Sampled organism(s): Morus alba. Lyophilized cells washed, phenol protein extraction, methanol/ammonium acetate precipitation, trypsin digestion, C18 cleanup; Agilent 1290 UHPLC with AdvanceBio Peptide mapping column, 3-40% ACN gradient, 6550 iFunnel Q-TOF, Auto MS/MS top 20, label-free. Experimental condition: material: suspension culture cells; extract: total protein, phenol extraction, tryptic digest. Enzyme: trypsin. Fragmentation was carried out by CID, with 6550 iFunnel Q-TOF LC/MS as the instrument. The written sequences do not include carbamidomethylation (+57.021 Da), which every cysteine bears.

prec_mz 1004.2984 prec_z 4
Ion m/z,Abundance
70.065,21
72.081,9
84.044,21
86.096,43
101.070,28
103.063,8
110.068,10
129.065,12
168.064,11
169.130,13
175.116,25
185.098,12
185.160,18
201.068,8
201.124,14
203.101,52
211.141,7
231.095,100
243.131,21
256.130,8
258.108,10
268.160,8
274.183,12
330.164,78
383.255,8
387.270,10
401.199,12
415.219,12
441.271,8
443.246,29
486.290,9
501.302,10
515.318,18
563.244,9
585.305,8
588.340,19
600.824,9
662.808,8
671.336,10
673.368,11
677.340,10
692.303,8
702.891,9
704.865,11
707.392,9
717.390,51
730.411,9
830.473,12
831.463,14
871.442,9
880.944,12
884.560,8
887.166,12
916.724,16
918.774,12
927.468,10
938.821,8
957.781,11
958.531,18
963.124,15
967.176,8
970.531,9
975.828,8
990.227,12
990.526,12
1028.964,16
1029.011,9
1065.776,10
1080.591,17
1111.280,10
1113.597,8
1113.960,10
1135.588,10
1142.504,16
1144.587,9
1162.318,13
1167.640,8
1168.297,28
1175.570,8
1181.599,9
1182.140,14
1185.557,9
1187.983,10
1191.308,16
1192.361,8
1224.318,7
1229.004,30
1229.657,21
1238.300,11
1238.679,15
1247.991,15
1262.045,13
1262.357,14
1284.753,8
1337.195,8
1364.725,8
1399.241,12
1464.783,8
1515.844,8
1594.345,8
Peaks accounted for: b2+ = 231.095, b3+ = 330.164, a2+ = 203.101, y6+ = 717.390, imm. L/I = 86.096, y33+++ = 1229.004, b4+ = 443.246, imm. Q = 101.070, y1+ = 175.116, internal LE = 243.131, imm. P = 70.065, y22-NH3++ = 1229.657, imm. E-H2O = 84.044, y5+ = 588.340, y8+ = 958.531, y32+++ = 1191.308, y34+++ = 1262.045, b26-NH3++ = 1399.241, y7+ = 830.473, y2+ = 274.183, y4+ = 501.302, b12++ = 671.336, internal EQ = 258.108, y3+ = 387.270, imm. H = 110.068, b6+ = 677.340, y10++ = 600.824, imm. V = 72.081, y13+ = 1515.844, b26+++ = 938.821, y31+++ = 1167.640, internal LP = 211.141
Rank 1: TEVLAYVSQVHNVVLPLGLVDHDTLTLEQIESNIVR
Chance of being right: 90%
Alternatives: none in contention
Modifications: none
Formula: C179H293N47O57
Monoisotopic mass: 4013.1473 Da
Precursor error: +4.3 ppm
Intensity explained: 50%
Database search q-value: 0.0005
From protein: chorismate synthase (L484_013413, W9RAG6)
Precursor neutral mass: 4013.164 Da
Order not fixed by the main ion series: T1-E2, V7-N12, V13-D23, T24-T26, L27-E28